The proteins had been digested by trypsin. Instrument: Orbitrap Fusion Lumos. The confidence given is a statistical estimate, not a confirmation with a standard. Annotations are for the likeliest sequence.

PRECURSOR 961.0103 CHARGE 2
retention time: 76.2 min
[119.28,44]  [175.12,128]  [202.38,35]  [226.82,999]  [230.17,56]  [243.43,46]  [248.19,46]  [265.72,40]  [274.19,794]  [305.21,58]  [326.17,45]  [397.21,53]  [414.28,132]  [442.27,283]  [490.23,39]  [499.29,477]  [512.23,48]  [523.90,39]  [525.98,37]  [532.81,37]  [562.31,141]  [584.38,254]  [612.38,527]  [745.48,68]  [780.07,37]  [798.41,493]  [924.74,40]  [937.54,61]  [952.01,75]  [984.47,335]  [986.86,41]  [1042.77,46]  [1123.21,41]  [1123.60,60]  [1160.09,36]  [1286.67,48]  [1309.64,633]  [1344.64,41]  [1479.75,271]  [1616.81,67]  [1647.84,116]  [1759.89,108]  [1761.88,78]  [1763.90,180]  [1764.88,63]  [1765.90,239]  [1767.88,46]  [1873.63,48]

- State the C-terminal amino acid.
  Residue: arginine (R).

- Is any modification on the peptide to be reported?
  Yes, report a TMTpro tag on the N-terminus.

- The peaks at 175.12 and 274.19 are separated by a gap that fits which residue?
  The step is 99.07; valine (V) has residue mass 99.07 and matches it.

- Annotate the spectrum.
  y2 = 274.19 | y11 = 1309.64 | b3 = 612.38 | y6 = 798.41 | b2 = 499.29 | y8 = 984.47 | b1 = 442.27 | y13 = 1479.75 | a3 = 584.38 | b8^2+ = 562.31 | a1 = 414.28 | y1 = 175.12 | b12 = 1647.84 | p-H2O^2+ = 952.01 | b6 = 937.54 | b8 = 1123.60 | intact tag = 305.21 | internal PIDA = 397.21 | internal PIDAD = 512.23 | b9 = 1286.67 | internal PID = 326.17

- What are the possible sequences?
  (tmtpro)-HGIPIDADYVFDVR
Match confidence: 99%

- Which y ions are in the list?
  y1, y2, y6, y8, y11 and y13.

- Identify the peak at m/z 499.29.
  The signal at m/z 499.29 is annotated b2: the first 2 residues (HG), charge 1+.

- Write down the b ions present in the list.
  b1, b2, b3, b6, b8, b9 and b12.